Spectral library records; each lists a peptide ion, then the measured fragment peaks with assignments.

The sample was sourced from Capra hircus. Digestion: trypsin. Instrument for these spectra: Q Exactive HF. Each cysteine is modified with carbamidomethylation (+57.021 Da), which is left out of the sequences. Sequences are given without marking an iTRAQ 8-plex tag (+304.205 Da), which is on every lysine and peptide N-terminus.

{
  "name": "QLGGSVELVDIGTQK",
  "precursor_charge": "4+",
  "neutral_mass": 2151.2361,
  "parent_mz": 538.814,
  "msms": {"101.071": [204, "immonium Q"],"102.055": [136, "immonium E"],"141.066": 60,"141.093": 75,"141.102": 76,"143.108": 43,"145.100": 108,"147.109": 160,"149.116": 41,"153.108": 420,"159.115": 75,"171.113": [58, "int LG"],"184.072": [72, "int GGS-H2O"],"185.165": [100, "int LV-CO"],"187.108": [70, "int SV"],"197.128": 61,"201.123": [228, "int VE-CO"],"201.182": 185,"202.083": [44, "int GGS"],"203.183": 135,"205.190": 60,"213.160": [57, "int LV"],"215.102": [88, "int VD"],"215.140": [153, "int EL-CO"],"217.137": 96,"219.192": 150,"221.194": 116,"223.201": 48,"229.118": [152, "int VE"],"243.134": [129, "int EL"],"255.145": 42,"258.144": 62,"273.679": 49,"281.185": 94,"302.190": 77,"305.208": [161, "cleaved tag"],"322.234": 61,"324.193": 51,"328.188": 139,"351.707": 56,"360.220": [149, "y(4)-H2O(2+)"],"365.212": 72,"405.272": [81, "a(1)"],"414.746": 48,"433.267": [999, "b(1)"],"451.314": [447, "y(1)"],"457.229": [57, "int ELVD"],"518.359": [46, "a(2)"],"546.351": [174, "b(2)"],"561.365": [54, "y(2)-H2O"],"562.346": [190, "y(2)-NH3"],"579.372": [87, "y(2)"],"603.374": [99, "b(3)"],"660.394": [137, "b(4)"],"680.420": [67, "y(3)"],"719.431": [203, "y(4)-H2O"],"729.416": [247, "b(5)-H2O"],"737.442": [177, "y(4)"],"747.427": [229, "b(5)"],"828.487": [49, "b(6)-H2O"],"846.493": [88, "b(6)"],"947.539": [63, "y(6)-H2O"],"975.538": [246, "b(7)"],"1088.623": [50, "b(8)"]}
}
P(correct): 0.99

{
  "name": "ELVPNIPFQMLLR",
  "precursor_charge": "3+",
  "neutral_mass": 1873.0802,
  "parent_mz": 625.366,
  "msms": {"101.071": [59, "immonium Q"],"112.087": [22, "immonium R-NH3"],"125.071": 23,"139.087": 26,"141.092": 39,"145.100": 22,"147.109": 76,"149.117": 30,"158.092": [43, "y(1)-NH3"],"165.102": 24,"167.081": 127,"175.119": [267, "y(1)"],"184.108": [157, "int PN-CO"],"200.140": 29,"201.182": 28,"203.184": 40,"212.103": [786, "int PN"],"217.134": [270, "int PF-CO"],"219.193": 23,"221.194": 29,"223.200": 21,"245.129": [154, "int PF"],"260.107": [44, "int QM"],"262.155": 28,"271.177": [55, "y(2)-NH3"],"276.134": [91, "int FQ"],"280.166": 105,"288.203": [47, "y(2)"],"297.192": 41,"305.207": 40,"325.187": [63, "int PNI"],"373.188": [361, "int PFQ"],"384.262": [28, "y(3)-NH3"],"401.287": [51, "y(3)"],"406.256": [67, "a(1)"],"407.174": [37, "int FQM"],"433.252": 34,"434.250": [983, "b(1)"],"452.759": [31, "y(7)(2+)"],"476.232": 29,"486.280": 21,"504.228": [117, "int PFQM"],"519.339": [191, "a(2)"],"529.325": [22, "b(2)-H2O"],"532.328": [114, "y(4)"],"546.340": 54,"547.335": [999, "b(2)"],"589.315": 37,"617.309": [64, "int PFQML"],"618.411": [168, "a(3)"],"628.393": [26, "b(3)-H2O"],"642.377": 22,"643.360": [61, "y(5)-NH3"],"645.400": 25,"646.403": [737, "b(3)"],"660.386": [200, "y(5)"],"807.454": [255, "y(6)"],"829.504": [24, "a(5)"],"857.498": [192, "b(5)"],"887.483": [56, "y(7)-NH3"],"904.507": [892, "y(7)"],"1017.587": [47, "y(8)"],"1131.635": [36, "y(9)"],"1228.691": [58, "y(10)"]}
}
P(correct): 0.99

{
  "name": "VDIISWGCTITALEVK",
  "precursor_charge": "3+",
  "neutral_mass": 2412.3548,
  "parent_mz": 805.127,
  "msms": {"130.065": 439,"133.043": [150, "immonium C(cam)"],"139.088": 97,"141.093": 96,"143.103": 73,"145.101": 205,"147.109": 132,"149.117": 83,"159.092": [737, "immonium W"],"159.106": 70,"163.111": 83,"171.076": 71,"173.093": [180, "int TA"],"175.119": 69,"183.113": 68,"187.145": 149,"197.129": [104, "int TI-H2O"],"201.180": 295,"203.184": 108,"205.191": 125,"210.089": 97,"215.139": [168, "int TI"],"219.190": 273,"221.194": 191,"223.202": 135,"227.417": 114,"228.099": 95,"243.133": [97, "int LE"],"246.125": 65,"274.122": 120,"298.178": 106,"305.208": 170,"313.130": 68,"396.170": 69,"404.277": [410, "b(1)"],"416.756": 117,"451.314": [785, "y(1)"],"500.790": 129,"518.304": 68,"519.304": [924, "b(2)"],"529.300": 76,"538.312": 69,"550.383": [561, "y(2)"],"604.396": [75, "a(3)"],"632.389": [999, "b(3)"],"661.414": [96, "y(3)-H2O"],"679.427": [338, "y(3)"],"745.471": [980, "b(4)"],"792.515": [305, "y(4)"],"814.492": [605, "b(5)-H2O"],"832.504": [552, "b(5)"],"863.550": [164, "y(5)"],"946.547": 240,"964.590": [367, "y(6)"],"1000.577": [210, "b(6)-H2O"],"1018.590": [130, "b(6)"],"1057.610": [74, "b(7)-H2O"],"1075.608": [272, "b(7)"],"1144.622": 105,"1145.656": 66,"1227.668": 81,"1235.649": [89, "b(8)"],"1318.686": [122, "b(9)-H2O"],"1336.675": [92, "b(9)"]}
}
P(correct): 0.99